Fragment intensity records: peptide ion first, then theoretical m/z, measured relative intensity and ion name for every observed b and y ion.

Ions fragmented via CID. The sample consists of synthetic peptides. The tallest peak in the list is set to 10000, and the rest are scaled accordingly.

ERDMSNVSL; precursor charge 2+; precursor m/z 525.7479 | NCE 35
219.13; I=6069 "y2"
286.15; I=217 "b2"
310.13; I=38 "b5(2+)"
318.20; I=433 "y3"
367.15; I=134 "b6(2+)"
401.18; I=374 "b3"
416.68; I=2158 "b7(2+)"
432.25; I=413 "y4"
460.20; I=8730 "b8(2+)"
519.28; I=142 "y5"
532.22; I=289 "b4"
619.25; I=408 "b5"
650.32; I=187 "y6"
733.29; I=1090 "b6"
765.34; I=131 "y7"
832.36; I=10000 "b7"
919.39; I=1641 "b8"
921.45; I=159 "y8"

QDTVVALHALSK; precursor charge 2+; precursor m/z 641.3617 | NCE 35
234.14; I=1205 "y2"
244.09; I=1476 "b2"
345.14; I=803 "b3"
347.23; I=853 "y3"
370.23; I=274 "y7(2+)"
418.27; I=1992 "y4"
419.76; I=873 "y8(2+)"
444.21; I=1261 "b4"
468.25; I=713 "b9(2+)"
469.30; I=759 "y9(2+)"
519.82; I=3284 "y10(2+)"
524.79; I=557 "b10(2+)"
543.28; I=1041 "b5"
555.32; I=5391 "y5"
568.31; I=1488 "b11(2+)"
577.33; I=2510 "y11(2+)"
668.41; I=3918 "y6"
727.40; I=953 "b7"
739.45; I=10000 "y7"
838.51; I=8945 "y8"
864.46; I=1049 "b8"
935.49; I=688 "b9"
937.58; I=2428 "y9"
1038.63; I=3113 "y10"
1048.58; I=1676 "b10"
1135.61; I=1348 "b11"
1153.66; I=1405 "y11"

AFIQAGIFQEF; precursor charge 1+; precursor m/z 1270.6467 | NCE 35
423.19; I=69 "y3"
460.26; I=558 "b4"
531.29; I=245 "b5"
570.26; I=470 "y4"
588.31; I=714 "b6"
683.34; I=926 "y5"
701.40; I=4321 "b7"
740.36; I=986 "y6"
811.40; I=2480 "y7"
848.47; I=3145 "b8"
939.46; I=1802 "y8"
976.53; I=3005 "b9"
1052.54; I=1060 "y9"
1105.57; I=10000 "b10"

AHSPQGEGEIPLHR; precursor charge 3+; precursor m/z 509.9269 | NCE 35
175.12; I=734 "y1"
197.10; I=60 "b4(2+)"
209.10; I=1381 "b2"
213.13; I=101 "y3(2+)"
261.66; I=2822 "y4(2+)"
289.64; I=82 "b6(2+)"
296.14; I=582 "b3"
312.18; I=507 "y2"
318.20; I=1365 "y5(2+)"
354.16; I=257 "b7(2+)"
382.67; I=147 "b8(2+)"
382.72; I=147 "y6(2+)"
393.19; I=258 "b4"
411.24; I=1335 "y7(2+)"
425.26; I=616 "y3"
447.19; I=2573 "b9(2+)"
503.73; I=8350 "b10(2+)"
504.27; I=8350 "y9(2+)"
521.25; I=611 "b5"
522.31; I=10000 "y4"
552.26; I=129 "b11(2+)"
568.30; I=183 "y10(2+)"
608.80; I=128 "b12(2+)"
635.40; I=900 "y5"
660.34; I=6782 "y12(2+)"
677.33; I=865 "b13(2+)"
707.31; I=977 "b7"
728.87; I=174 "y13(2+)"
764.33; I=409 "b8"
764.44; I=409 "y6"
821.46; I=652 "y7"
893.37; I=2681 "b9"
950.51; I=56 "y8"
1006.46; I=842 "b10"
1007.53; I=623 "y9"
1216.60; I=8 "b12"

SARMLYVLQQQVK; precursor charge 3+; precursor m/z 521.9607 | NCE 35
147.11; I=106 "y1"
158.09; I=169 "b3(2+)"
159.08; I=79 "b2"
246.18; I=767 "y2"
280.15; I=171 "b5(2+)"
315.68; I=809 "y5(2+)"
361.69; I=1300 "b6(2+)"
372.22; I=3420 "y6(2+)"
374.24; I=1658 "y3"
411.22; I=4780 "b7(2+)"
421.76; I=2012 "y7(2+)"
467.76; I=8989 "b8(2+)"
502.30; I=4329 "y4"
503.29; I=6382 "y8(2+)"
531.79; I=1068 "b9(2+)"
559.30; I=1113 "b5"
595.82; I=2001 "b10(2+)"
625.35; I=840 "y10(2+)"
630.36; I=6479 "y5"
659.85; I=2482 "b11(2+)"
703.40; I=699 "y11(2+)"
709.38; I=10000 "b12(2+)"
722.37; I=1805 "b6"
743.44; I=3193 "y6"
821.43; I=3035 "b7"
842.51; I=721 "y7"
934.52; I=497 "b8"
1005.57; I=38 "y8"
1062.58; I=67 "b9"

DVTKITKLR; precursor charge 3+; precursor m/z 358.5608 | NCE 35
144.61; I=6 "y2(2+)"
175.12; I=154 "y1"
208.65; I=26 "y3(2+)"
215.10; I=728 "b2"
222.63; I=2 "b4(2+)"
259.18; I=146 "y4(2+)"
279.17; I=8 "b5(2+)"
288.20; I=301 "y2"
315.72; I=220 "y5(2+)"
316.15; I=220 "b3"
329.69; I=40 "b6(2+)"
379.77; I=341 "y6(2+)"
416.30; I=224 "y3"
430.29; I=10000 "y7(2+)"
444.25; I=164 "b4"
450.28; I=58 "b8(2+)"
479.82; I=133 "y8(2+)"
517.35; I=258 "y4"
557.33; I=27 "b5"
630.43; I=459 "y5"
658.38; I=20 "b6"
758.52; I=2 "y6"
786.47; I=4 "b7"

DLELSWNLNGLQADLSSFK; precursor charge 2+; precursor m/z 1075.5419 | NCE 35
358.16; I=687 "b3"
381.21; I=1265 "y3"
468.25; I=2438 "y4"
471.24; I=818 "b4"
533.28; I=75 "y10(2+)"
558.28; I=850 "b5"
581.33; I=2372 "y5"
590.30; I=102 "y11(2+)"
696.36; I=2859 "y6"
744.36; I=975 "b6"
767.39; I=5171 "y7"
796.91; I=1199 "y14(2+)"
840.42; I=2159 "y15(2+)"
858.40; I=1533 "b7"
895.45; I=8457 "y8"
896.97; I=3699 "y16(2+)"
961.49; I=2200 "y17(2+)"
971.48; I=4800 "b8"
1008.54; I=4385 "y9"
1065.56; I=5278 "y10"
1085.53; I=350 "b9"
1142.55; I=1891 "b10"
1179.60; I=10000 "y11"
1255.63; I=2069 "b11"
1292.68; I=3716 "y12"
1383.69; I=1606 "b12"
1406.73; I=6006 "y13"
1454.73; I=1276 "b13"
1569.75; I=1151 "b14"
1592.81; I=2213 "y14"
1679.84; I=2507 "y15"
1682.84; I=1157 "b15"
1769.87; I=486 "b16"
1792.92; I=134 "y16"
1856.90; I=291 "b17"

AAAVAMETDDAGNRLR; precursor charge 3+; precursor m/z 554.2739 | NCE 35
175.12; I=34 "y1"
214.12; I=984 "b3"
222.66; I=49 "y3(2+)"
279.68; I=14 "y4(2+)"
288.20; I=28 "y2"
308.19; I=44 "y5(2+)"
313.19; I=1285 "b4"
343.71; I=164 "y6(2+)"
384.22; I=903 "b5"
401.22; I=112 "y7(2+)"
444.30; I=219 "y3"
458.73; I=348 "y8(2+)"
509.26; I=440 "y9(2+)"
515.26; I=466 "b6"
558.35; I=16 "y4"
573.78; I=1720 "y10(2+)"
615.37; I=44 "y5"
639.30; I=3696 "y11(2+)"
644.31; I=244 "b7"
674.82; I=9424 "y12(2+)"
686.41; I=62 "y6"
687.31; I=35 "b14(2+)"
724.35; I=4768 "y13(2+)"
743.85; I=82 "b15(2+)"
745.35; I=97 "b8"
759.87; I=10000 "y14(2+)"
795.39; I=345 "y15(2+)"
801.43; I=52 "y7"
860.38; I=14 "b9"
916.46; I=12 "y8"
975.41; I=27 "b10"
1017.51; I=3 "y9"
1046.45; I=13 "b11"
1103.47; I=2 "b12"
1217.51; I=1 "b13"

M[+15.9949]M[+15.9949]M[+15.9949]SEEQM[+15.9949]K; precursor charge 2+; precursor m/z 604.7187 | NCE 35
276.13; I=502 "y4(2+)"
294.15; I=1813 "y2"
295.08; I=5186 "b2"
384.17; I=696 "y6(2+)"
422.21; I=3933 "y3"
442.11; I=1366 "b3"
529.15; I=2771 "b4"
531.20; I=2864 "y8(2+)"
551.25; I=10000 "y4"
658.19; I=1556 "b5"
680.29; I=1053 "y5"
767.32; I=6523 "y6"
787.23; I=5278 "b6"
914.36; I=5049 "y7"
915.29; I=1451 "b7"
1061.39; I=1536 "y8"

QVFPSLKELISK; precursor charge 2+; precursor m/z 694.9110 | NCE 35
228.13; I=1135 "b2"
234.14; I=1180 "y2"
347.23; I=613 "y3"
359.23; I=218 "y6(2+)"
375.20; I=1714 "b3"
459.29; I=447 "y8(2+)"
460.31; I=1279 "y4"
465.26; I=169 "b8(2+)"
472.26; I=150 "b4"
507.81; I=4331 "y9(2+)"
521.80; I=211 "b9(2+)"
559.29; I=560 "b5"
578.34; I=234 "b10(2+)"
581.35; I=10000 "y10(2+)"
589.36; I=1174 "y5"
621.86; I=1571 "b11(2+)"
630.88; I=1445 "y11(2+)"
672.37; I=2042 "b6"
717.45; I=858 "y6"
800.47; I=30 "b7"
830.53; I=774 "y7"
917.57; I=890 "y8"
929.51; I=709 "b8"
1014.62; I=9863 "y9"
1042.59; I=356 "b9"
1155.68; I=1650 "b10"
1161.69; I=5811 "y10"
1242.71; I=876 "b11"
1260.76; I=258 "y11"

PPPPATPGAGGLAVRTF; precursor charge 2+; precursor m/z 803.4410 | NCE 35
267.13; I=14 "y2"
292.17; I=4 "b3"
389.22; I=3 "b4"
423.24; I=42 "y3"
446.26; I=62 "y9(2+)"
460.26; I=26 "b5"
474.77; I=2 "y10(2+)"
522.30; I=33 "y4"
523.29; I=143 "y11(2+)"
561.30; I=76 "b6"
573.82; I=139 "y12(2+)"
593.34; I=63 "y5"
609.34; I=5 "y13(2+)"
657.86; I=384 "y14(2+)"
658.36; I=384 "b7"
670.38; I=146 "b15(2+)"
706.39; I=10000 "y15(2+)"
706.42; I=10000 "y6"
715.38; I=17 "b8"
720.90; I=86 "b16(2+)"
754.91; I=4187 "y16(2+)"
763.45; I=44 "y7"
786.41; I=19 "b9"
820.47; I=116 "y8"
843.44; I=4 "b10"
891.50; I=42 "y9"
900.46; I=16 "b11"
948.53; I=67 "y10"
1013.54; I=25 "b12"
1045.58; I=1282 "y11"
1084.58; I=33 "b13"
1146.63; I=186 "y12"
1183.65; I=37 "b14"
1217.66; I=108 "y13"
1314.72; I=419 "y14"
1411.77; I=1109 "y15"
1440.80; I=1 "b16"
1508.82; I=35 "y16"